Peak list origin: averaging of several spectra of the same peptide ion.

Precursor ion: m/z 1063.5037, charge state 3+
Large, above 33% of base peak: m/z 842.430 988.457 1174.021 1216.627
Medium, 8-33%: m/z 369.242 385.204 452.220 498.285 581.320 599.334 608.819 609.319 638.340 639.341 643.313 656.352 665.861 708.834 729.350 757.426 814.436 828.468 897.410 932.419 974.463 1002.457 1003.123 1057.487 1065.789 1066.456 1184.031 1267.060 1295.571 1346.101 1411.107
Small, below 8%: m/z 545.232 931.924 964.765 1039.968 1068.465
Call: LAIAETGWPNGC(cam)DYNQIGGNVHNAAIYNR, probability 90%
Modifications: carbamidomethylation on C12
Molecular formula: C138H206N42O44S
Explained intensity: 50%
Order not shown by the fragments: L1-A4, P9-N10, C12-I17, G18-I26, Y27-R29
Peaks accounted for: 452.220 = y3 | 643.313 = y12++ | 1039.968 = y18++ | 1068.465 = y19++ | 1174.021 = y21++ | 1267.060 = y22++ | 1295.571 = y23++ | 1346.101 = y24++ | 369.242 = b4 | 498.285 = b5 | 599.334 = b6 | 656.352 = b7 | 842.430 = b8 | 581.320 = b6-H2O | 638.340 = b7-H2O | 814.436 = a8 | 1057.487 = prec-H2O+++ | 385.204 = AIAE internal

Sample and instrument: Source species: Zea mays. The method of fragmentation was CID.